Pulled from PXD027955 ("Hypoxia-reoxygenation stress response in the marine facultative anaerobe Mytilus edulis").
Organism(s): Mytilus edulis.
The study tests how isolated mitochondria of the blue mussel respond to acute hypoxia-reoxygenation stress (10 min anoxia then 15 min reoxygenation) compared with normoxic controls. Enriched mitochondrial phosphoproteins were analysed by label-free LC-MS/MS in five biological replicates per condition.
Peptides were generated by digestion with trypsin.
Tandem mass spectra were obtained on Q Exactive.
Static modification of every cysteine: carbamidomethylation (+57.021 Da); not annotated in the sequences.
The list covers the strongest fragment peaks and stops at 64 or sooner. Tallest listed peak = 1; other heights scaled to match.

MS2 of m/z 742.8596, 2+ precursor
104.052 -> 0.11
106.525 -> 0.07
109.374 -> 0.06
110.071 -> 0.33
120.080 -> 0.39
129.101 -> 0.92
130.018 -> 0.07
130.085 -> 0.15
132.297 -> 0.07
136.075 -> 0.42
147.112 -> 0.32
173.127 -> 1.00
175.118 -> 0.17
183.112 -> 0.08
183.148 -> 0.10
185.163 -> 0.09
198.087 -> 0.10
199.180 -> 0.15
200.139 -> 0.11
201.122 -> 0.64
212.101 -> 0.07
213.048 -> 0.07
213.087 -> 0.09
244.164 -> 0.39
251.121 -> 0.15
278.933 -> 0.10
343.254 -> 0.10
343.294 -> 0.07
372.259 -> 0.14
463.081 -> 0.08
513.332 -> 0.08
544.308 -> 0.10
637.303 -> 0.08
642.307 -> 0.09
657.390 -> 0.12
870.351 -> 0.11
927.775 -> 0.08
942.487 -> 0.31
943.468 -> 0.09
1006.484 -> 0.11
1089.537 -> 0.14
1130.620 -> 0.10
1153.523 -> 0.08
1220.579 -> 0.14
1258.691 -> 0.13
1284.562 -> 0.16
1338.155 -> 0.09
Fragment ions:
y1 +K	147.11
y2 +P	244.16
y3 +K	372.26
y5 +GD	544.31
y6 +L	657.39
y9 +SM(ox)D	1006.48
b2 +TV	201.12
y1-H2O	129.10
y1-NH3	130.09
y9-CH4SO	942.49
b2-H2O	183.11
a2	173.13
immonium M	104.05
immonium F	120.08
Interpretation: TVMFSM(ox)DLGDKPK, confident, 98%
Formula: C64H105N15O21S2; Theoretical neutral mass: 1483.7051 Da; Mass error: -0.3 ppm; Bond coverage: 7 of 12; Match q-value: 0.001; From protein: TMED2 (MEDL_67900, A0A8S3VIF2); Measured neutral mass: 1483.705 Da